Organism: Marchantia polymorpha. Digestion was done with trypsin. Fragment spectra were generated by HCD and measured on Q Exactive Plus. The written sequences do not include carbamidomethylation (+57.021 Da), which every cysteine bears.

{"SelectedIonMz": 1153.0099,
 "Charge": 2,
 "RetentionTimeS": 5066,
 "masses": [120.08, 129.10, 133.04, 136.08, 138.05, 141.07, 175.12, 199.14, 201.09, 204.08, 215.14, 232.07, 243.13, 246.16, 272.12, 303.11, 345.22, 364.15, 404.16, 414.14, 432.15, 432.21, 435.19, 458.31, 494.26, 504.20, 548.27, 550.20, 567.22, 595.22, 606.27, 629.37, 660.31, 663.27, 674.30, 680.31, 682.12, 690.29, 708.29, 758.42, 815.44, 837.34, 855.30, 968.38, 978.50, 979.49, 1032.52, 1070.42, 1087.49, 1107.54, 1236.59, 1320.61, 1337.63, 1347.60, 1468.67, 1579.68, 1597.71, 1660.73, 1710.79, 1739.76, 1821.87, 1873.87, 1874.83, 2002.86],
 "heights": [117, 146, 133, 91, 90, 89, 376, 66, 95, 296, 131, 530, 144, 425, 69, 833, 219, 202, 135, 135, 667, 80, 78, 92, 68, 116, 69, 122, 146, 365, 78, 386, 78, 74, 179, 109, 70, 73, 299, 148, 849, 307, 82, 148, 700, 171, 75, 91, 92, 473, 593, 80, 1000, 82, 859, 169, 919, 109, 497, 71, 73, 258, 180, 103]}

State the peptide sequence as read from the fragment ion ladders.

The neutral mass is 2304.005 Da for the 2+ precursor at m/z 1153.0099.

y-ion series, C-terminus onward, starting at 19.018 (water plus a proton):
y1 175.12: +156.10 = R
y2 246.16: +71.04 = A
y3 345.22: +99.06 = V
y4 458.31: +113.09 = L/I
y6 629.37: +171.06 = a gap that may be G + N (this step gives no order)
y7 758.42: +129.05 = E
y8 815.44: +57.02 = G
y9 978.50: +163.06 = Y
y10 1107.54: +129.04 = E
y11 1236.59: +129.05 = E
y12 1337.63: +101.04 = T
y13 1468.67: +131.04 = M
y14 1597.71: +129.04 = E
y15 1710.79: +113.08 = L/I
y16 1873.87: +163.08 = Y
Whole peptide (MH+) minus the last y ion: 431.14 = a gap that this step does not resolve

Starting from a proton (1.007), the b series reads from the N-terminus:
b2 232.07: +231.06 = a gap that may be A + C(+57.02) (this step gives no order)
b3 303.11: +71.04 = A
b4 432.15: +129.04 = E
b5 595.22: +163.07 = Y
b6 708.29: +113.07 = L/I
b7 837.34: +129.05 = E
b8 968.38: +131.04 = M

Sequence with mass gaps: <231.06>AEYLEMTEEYGE<171.06>LVAR. Mass does not tell L from I, so L stands for either.

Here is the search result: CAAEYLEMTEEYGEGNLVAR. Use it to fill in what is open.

- C[Carbamidomethyl]A: calculated 231.068, observed 231.06
- GN: calculated 171.064, observed 171.06
The whole peptide comes to 2304.004 Da, against 2304.005 measured.

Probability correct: 0.99
Annotated peaks:
| m/z | ion |
|---|---|
| 133.04 | a1 |
| 136.08 | immonium Y |
| 175.12 | y1 |
| 201.09 | int. AE |
| 204.08 | a2 |
| 215.14 | int. LE-CO |
| 232.07 | b2 |
| 243.13 | int. LE |
| 246.16 | y2 |
| 272.12 | int. AAE |
| 303.11 | b3 |
| 345.22 | y3 |
| 364.15 | int. AEY |
| 404.16 | a4 |
| 414.14 | b4-H2O |
| 432.15 | b4 |
| 435.19 | int. AAEY |
| 458.31 | y4 |
| 567.22 | a5 |
| 595.22 | b5 |
| 629.37 | y6 |
| 660.31 | y12-H2O²⁺ |
| 680.31 | a6 |
| 690.29 | b6-H2O |
| 708.29 | b6 |
| 758.42 | y7 |
| 815.44 | y8 |
| 837.34 | b7 |
| 968.38 | b8 |
| 978.50 | y9 |
| 1107.54 | y10 |
| 1236.59 | y11 |
| 1320.61 | y12-NH3 |
| 1337.63 | y12 |
| 1468.67 | y13 |
| 1597.71 | y14 |
| 1710.79 | y15 |
| 1873.87 | y16 |